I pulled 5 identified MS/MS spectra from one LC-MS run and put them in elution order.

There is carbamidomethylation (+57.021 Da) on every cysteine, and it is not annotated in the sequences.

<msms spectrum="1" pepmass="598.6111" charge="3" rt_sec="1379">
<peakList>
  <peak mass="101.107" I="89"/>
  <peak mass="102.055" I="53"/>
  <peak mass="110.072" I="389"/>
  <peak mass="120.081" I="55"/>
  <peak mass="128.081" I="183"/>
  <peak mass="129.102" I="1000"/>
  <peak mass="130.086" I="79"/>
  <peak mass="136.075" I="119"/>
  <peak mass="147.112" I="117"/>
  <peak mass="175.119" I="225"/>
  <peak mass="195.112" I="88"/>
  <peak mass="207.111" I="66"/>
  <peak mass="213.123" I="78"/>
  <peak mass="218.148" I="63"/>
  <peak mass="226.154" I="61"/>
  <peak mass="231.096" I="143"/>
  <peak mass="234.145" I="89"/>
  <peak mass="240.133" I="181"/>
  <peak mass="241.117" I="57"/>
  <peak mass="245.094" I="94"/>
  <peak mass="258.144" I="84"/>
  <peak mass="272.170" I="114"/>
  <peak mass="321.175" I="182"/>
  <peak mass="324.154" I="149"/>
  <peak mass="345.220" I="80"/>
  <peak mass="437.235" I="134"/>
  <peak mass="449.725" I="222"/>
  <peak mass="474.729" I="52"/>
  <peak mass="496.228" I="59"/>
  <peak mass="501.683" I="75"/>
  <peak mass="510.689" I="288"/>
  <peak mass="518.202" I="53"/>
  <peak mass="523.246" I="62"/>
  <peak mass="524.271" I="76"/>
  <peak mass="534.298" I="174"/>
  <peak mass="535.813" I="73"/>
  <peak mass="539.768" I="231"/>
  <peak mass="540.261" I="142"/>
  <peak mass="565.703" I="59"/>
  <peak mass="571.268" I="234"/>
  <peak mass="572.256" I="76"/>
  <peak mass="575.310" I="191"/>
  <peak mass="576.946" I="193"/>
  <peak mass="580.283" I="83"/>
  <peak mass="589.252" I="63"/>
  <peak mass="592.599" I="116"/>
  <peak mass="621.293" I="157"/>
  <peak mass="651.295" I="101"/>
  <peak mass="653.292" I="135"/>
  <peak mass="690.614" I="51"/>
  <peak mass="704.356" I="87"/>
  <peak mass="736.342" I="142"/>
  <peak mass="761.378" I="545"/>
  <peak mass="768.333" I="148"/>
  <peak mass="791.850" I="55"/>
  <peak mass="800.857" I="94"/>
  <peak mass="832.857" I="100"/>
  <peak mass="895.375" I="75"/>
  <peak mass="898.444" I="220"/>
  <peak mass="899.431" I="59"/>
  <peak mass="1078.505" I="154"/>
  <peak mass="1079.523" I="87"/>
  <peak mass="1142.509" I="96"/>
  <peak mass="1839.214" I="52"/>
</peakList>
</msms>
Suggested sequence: KETEYPM(ox)HGETEAVR isolated at M+1
Est. probability: 0.95
Backbone bonds with an ion: 11 of 14
Peak identities:
  175.119 y1+
  345.220 y3+
  575.310 y5+
  704.356 y6+
  761.378 y7+
  898.444 y8+
  449.725 y8++
  523.246 y9++
  1142.509 y10+
  653.292 y11++
  768.333 y13++
  832.857 y14++
  258.144 b2+
  651.295 b5+
  895.375 b7+
  621.293 y11-CH4SO++
  736.342 y13-CH4SO++
  240.133 b2-H2O+
  241.117 b2-NH3+
  800.857 b14-H2O++
  101.107 a1+
  592.599 precursor-NH3+++
  102.055 imm. E
  110.072 imm. H
  136.075 imm. Y

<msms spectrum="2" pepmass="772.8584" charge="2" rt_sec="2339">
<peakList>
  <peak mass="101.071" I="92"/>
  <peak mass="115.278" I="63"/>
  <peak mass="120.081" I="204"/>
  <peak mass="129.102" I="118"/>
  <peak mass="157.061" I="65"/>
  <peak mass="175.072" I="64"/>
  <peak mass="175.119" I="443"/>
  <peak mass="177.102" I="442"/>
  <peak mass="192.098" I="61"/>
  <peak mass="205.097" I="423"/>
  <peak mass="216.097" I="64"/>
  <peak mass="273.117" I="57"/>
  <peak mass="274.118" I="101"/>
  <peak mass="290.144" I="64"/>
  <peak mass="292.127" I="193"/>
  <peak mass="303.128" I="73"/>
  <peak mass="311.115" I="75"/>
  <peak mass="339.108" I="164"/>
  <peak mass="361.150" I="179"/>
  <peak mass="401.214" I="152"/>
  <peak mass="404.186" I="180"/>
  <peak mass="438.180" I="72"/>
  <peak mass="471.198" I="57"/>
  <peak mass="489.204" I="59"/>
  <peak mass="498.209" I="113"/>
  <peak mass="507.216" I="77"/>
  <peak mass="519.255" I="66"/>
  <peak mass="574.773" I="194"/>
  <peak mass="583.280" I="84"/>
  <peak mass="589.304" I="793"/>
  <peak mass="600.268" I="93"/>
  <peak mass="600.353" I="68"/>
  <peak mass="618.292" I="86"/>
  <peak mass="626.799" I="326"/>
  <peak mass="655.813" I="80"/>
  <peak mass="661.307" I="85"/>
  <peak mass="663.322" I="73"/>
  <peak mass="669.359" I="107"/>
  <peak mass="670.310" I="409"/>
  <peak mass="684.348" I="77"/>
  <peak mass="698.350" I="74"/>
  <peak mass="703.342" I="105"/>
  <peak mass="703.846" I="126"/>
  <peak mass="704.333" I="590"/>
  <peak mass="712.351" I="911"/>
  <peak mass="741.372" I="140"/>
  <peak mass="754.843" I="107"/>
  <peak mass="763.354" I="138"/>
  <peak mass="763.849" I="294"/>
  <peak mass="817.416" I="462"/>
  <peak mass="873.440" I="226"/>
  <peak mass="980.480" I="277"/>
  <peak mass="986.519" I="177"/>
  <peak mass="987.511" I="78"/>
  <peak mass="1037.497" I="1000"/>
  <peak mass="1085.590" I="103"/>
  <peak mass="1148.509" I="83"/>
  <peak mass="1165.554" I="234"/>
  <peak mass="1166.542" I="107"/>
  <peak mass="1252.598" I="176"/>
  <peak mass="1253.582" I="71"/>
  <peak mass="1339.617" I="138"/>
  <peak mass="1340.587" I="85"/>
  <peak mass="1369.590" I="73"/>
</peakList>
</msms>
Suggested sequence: GFSSQGYIDGKNDR isolated at M+1
Est. probability: 0.99
Backbone bonds with an ion: 11 of 13
Source protein: 3-oxoacyl-[acyl-carrier-protein] synthase I, chloroplastic (AXG93_1200s1550, A0A176WKY2)
Residues: 120-133
Peak identities:
  175.119 y1+
  290.144 y2+
  404.186 y3+
  589.304 y5+
  704.333 y6+
  817.416 y7+
  980.480 y8+
  1037.497 y9+
  519.255 y9++
  1165.554 y10+
  583.280 y10++
  1252.598 y11+
  626.799 y11++
  1339.617 y12+
  670.310 y12++
  205.097 b2+
  292.127 b3+
  507.216 b5+
  1369.590 b13+
  273.117 y2-NH3+
  574.773 y10-NH3++
  618.292 y11-NH3++
  661.307 y12-H2O++
  274.118 b3-H2O+
  361.150 b4-H2O+
  489.204 b5-H2O+
  177.102 a2+
  763.354 precursor-H2O++
  763.849 precursor-NH3++
  157.061 int. SS-H2O
  175.072 int. SS
  216.097 int. SQ
  303.128 int. SSQ
  101.071 imm. Q
  120.081 imm. F

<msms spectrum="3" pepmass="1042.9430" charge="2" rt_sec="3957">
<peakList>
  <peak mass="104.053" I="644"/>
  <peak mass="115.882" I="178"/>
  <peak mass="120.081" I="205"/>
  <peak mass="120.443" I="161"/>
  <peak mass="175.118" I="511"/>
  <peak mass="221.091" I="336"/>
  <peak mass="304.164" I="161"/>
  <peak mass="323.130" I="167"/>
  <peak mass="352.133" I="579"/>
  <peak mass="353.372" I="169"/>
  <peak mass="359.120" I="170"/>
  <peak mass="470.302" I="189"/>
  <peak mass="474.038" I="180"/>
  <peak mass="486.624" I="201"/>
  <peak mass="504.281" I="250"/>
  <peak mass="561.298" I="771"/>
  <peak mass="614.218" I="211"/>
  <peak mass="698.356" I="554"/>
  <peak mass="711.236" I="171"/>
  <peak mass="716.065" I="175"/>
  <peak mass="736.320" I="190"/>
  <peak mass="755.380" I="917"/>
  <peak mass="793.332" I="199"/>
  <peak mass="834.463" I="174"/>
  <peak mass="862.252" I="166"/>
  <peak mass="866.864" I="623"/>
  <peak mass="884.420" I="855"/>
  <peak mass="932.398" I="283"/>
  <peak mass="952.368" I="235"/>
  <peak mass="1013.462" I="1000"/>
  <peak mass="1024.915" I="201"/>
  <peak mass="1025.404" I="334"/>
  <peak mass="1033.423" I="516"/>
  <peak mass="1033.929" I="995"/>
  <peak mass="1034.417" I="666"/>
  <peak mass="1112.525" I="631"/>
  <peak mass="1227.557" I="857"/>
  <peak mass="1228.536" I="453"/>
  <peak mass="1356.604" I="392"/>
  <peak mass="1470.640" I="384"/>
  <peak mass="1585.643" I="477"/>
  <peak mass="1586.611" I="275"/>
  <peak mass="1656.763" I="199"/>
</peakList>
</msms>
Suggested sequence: YGMFDNEDVEEGHGSLER isolated at M+1
Est. probability: 0.99
Backbone bonds with an ion: 15 of 17
Source protein: Uncharacterized protein (Mp_1g18680, A0AAF6ARM8)
Residues: 532-549
Peak identities:
  175.118 y1+
  304.164 y2+
  504.281 y4+
  561.298 y5+
  698.356 y6+
  755.380 y7+
  884.420 y8+
  1013.462 y9+
  1112.525 y10+
  1227.557 y11+
  1356.604 y12+
  1470.640 y13+
  1585.643 y14+
  793.332 y14++
  866.864 y15++
  932.398 y16++
  221.091 b2+
  352.133 b3+
  614.218 b5+
  711.236 b6-NH3+
  1033.423 precursor-H2O++
  1033.929 precursor-NH3++
  359.120 int. DNE
  104.053 imm. M
  120.081 imm. F

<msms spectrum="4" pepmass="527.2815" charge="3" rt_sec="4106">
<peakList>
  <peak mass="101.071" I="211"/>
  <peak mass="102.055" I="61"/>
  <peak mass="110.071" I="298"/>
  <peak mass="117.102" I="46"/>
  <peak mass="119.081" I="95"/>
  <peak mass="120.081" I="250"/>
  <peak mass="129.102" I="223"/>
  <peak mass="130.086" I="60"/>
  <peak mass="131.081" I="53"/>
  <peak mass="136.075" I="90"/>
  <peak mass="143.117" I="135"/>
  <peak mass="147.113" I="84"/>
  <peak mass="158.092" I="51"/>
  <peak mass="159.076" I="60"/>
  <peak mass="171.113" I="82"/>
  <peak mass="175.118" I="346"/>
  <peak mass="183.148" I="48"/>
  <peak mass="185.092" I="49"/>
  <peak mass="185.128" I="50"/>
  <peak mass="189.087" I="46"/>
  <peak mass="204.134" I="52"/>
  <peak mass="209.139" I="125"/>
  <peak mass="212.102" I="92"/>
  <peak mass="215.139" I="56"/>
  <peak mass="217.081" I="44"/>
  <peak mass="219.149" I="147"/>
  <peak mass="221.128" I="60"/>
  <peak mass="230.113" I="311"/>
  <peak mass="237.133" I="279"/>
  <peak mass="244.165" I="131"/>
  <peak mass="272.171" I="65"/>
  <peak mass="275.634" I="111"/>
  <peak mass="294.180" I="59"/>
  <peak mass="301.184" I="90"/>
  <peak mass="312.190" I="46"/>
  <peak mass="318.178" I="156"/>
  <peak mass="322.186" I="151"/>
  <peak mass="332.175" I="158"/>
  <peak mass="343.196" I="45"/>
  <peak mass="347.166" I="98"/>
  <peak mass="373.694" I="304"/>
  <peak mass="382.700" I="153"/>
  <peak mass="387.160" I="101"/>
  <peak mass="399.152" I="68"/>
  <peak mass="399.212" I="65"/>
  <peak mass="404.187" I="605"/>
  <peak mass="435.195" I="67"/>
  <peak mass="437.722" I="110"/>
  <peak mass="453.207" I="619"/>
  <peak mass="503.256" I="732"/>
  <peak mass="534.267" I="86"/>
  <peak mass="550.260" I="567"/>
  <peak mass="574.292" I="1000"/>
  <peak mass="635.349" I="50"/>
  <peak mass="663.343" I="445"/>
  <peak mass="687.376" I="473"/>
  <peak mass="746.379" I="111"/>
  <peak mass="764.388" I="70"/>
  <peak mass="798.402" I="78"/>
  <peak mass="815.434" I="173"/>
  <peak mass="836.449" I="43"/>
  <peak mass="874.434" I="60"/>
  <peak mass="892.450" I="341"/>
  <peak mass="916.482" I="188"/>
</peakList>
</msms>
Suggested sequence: HVTDPITQLAVGGDR isolated at M+1
Est. probability: 0.99
Backbone bonds with an ion: 11 of 14
Peak identities:
  175.118 y1+
  347.166 y3+
  404.187 y4+
  503.256 y5+
  574.292 y6+
  687.376 y7+
  815.434 y8+
  916.482 y9+
  237.133 b2+
  453.207 b4+
  550.260 b5+
  275.634 b5++
  663.343 b6+
  332.175 b6++
  764.388 b7+
  382.700 b7++
  892.450 b8+
  158.092 y1-NH3+
  387.160 y4-NH3+
  798.402 y8-NH3+
  399.212 y8-H2O++
  435.195 b4-H2O+
  746.379 b7-H2O+
  373.694 b7-H2O++
  874.434 b8-H2O+
  437.722 b8-H2O++
  209.139 a2+
  635.349 a6+
  143.117 int. AV-CO
  171.113 int. AV
  185.128 int. LA
  189.087 int. TD-CO
  212.102 int. TQ-H2O
  215.139 int. IT
  217.081 int. TD
  230.113 int. TQ
  294.180 int. PIT-H2O
  312.190 int. PIT
  343.196 int. ITQ
  101.071 imm. Q
  110.071 imm. H

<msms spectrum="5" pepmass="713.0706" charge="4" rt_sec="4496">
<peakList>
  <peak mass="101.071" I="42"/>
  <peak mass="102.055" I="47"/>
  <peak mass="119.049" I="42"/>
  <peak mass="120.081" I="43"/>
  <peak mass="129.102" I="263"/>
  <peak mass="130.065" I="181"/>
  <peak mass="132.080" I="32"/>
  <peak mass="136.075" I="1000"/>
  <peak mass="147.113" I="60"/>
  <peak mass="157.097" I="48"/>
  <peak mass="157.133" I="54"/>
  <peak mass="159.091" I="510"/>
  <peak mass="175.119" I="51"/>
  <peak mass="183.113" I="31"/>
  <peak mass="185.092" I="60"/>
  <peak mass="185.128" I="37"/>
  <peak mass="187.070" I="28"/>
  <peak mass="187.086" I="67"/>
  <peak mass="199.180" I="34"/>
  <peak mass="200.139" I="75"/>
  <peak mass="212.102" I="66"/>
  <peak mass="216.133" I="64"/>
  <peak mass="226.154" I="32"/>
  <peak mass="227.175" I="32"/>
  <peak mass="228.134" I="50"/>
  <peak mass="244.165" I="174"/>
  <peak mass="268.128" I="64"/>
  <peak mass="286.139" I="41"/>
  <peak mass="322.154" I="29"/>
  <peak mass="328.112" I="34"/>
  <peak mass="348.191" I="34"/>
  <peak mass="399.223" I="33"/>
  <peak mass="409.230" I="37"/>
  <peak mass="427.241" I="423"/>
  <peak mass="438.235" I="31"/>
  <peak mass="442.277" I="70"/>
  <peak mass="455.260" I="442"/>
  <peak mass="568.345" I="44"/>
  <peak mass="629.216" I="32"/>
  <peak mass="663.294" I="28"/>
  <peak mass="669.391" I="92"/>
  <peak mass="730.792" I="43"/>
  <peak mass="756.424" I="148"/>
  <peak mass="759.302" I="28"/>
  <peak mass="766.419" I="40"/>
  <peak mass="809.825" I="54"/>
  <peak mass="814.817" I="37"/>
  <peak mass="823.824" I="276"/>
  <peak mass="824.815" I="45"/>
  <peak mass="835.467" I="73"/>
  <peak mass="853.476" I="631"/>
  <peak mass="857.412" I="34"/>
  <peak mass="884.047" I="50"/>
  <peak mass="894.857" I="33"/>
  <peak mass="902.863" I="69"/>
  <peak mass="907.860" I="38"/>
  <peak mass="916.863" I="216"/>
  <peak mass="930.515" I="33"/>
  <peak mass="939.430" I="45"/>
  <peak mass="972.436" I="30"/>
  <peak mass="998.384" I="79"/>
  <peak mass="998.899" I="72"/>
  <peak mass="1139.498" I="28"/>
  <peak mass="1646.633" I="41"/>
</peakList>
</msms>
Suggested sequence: SKKPDDWDEEDDGEWYPSTIPNPK isolated at M+1
Est. probability: 0.99
Backbone bonds with an ion: 14 of 23
Peak identities:
  147.113 y1+
  244.165 y2+
  455.260 y4+
  228.134 y4++
  568.345 y5+
  669.391 y6+
  756.424 y7+
  853.476 y8+
  427.241 y8++
  216.133 b2+
  857.412 b7+
  972.436 b8+
  730.792 b12++
  759.302 b13++
  1646.633 b14+
  823.824 b14++
  916.863 b15++
  129.102 y1-H2O+
  226.154 y2-H2O+
  438.235 y4-NH3+
  835.467 y8-H2O+
  814.817 b14-H2O++
  907.860 b15-H2O++
  157.097 int. PS-CO
  185.092 int. PS
  187.070 int. GE
  212.102 int. PN
  268.128 int. PST-H2O
  286.139 int. PST
  328.112 int. PDD
  399.223 int. PSTI
  629.216 int. PDDWD
  102.055 imm. E
  136.075 imm. Y
  159.091 imm. W

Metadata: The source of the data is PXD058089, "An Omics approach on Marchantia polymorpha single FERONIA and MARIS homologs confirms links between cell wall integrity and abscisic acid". The specimen is from Marchantia polymorpha. Sample details: run type: fraction series; material: thallus with rhizoids; pooled conditions: Tak-1, Tak-2, Mpfer-1, Mpmri-1; extract: strong cation exchange fractionation; fraction: SCX fraction 8. Enzymatic digestion was performed using trypsin. Acquisition details: instrument Q Exactive Plus, fragmentation HCD.